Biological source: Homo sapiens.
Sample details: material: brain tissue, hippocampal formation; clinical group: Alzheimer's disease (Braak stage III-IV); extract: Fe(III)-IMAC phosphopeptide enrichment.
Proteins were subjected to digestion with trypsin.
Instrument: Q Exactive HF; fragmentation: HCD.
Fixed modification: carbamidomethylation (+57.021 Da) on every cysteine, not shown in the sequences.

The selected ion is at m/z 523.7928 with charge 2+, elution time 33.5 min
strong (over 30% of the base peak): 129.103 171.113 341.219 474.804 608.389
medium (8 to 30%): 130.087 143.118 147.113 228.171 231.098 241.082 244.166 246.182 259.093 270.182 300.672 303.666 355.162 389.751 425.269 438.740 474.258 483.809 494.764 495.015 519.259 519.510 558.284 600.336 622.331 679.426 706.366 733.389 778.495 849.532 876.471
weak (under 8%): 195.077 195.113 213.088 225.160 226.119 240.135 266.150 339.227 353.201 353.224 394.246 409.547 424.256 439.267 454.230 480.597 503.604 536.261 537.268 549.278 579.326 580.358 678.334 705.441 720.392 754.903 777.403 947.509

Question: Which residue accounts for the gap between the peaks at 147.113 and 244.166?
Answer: The match is proline (P): gap 97.053, residue mass 97.053.

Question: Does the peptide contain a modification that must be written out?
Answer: Yes. Modification list: phosphorylation on T6.

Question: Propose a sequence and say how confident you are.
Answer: VAVVRT[Phospho]PPK
ID confidence: 0.99

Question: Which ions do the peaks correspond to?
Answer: 129.10 is y1-H2O | 130.09 is y1-NH3 | 143.12 is a2 | 147.11 is y1 | 171.11 is b2 | 195.11 is int. PP | 244.17 is y2 | 270.18 is b3 | 341.22 is y3 | 353.22 is b7-H3PO4^2 | 389.75 is y7-H3PO4^2 | 424.26 is y4-H3PO4 | 425.27 is y8-H3PO4^2 | 438.74 is y7^2 | 474.26 is y8^2 | 474.80 is precursor-H3PO4^2 | 536.26 is int. VVRT[Phospho] | 580.36 is y5-H3PO4 | 608.39 is b6-H3PO4 | 678.33 is y5 | 679.43 is y6-H3PO4 | 705.44 is b7-H3PO4 | 706.37 is b6 | 777.40 is y6 | 778.50 is y7-H3PO4 | 849.53 is y8-H3PO4 | 876.47 is y7 | 947.51 is y8

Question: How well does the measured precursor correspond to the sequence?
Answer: The mass error is +2.4 ppm, as the calculated m/z is 523.7915.

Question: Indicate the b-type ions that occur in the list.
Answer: b2, b3 and b6.

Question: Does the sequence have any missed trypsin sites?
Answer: Uncut after R5; total 1.

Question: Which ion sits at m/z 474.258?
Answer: At m/z 474.258 the ion is y8^2, which denotes the last 8 residues (AVVRTPPK), charge 2+.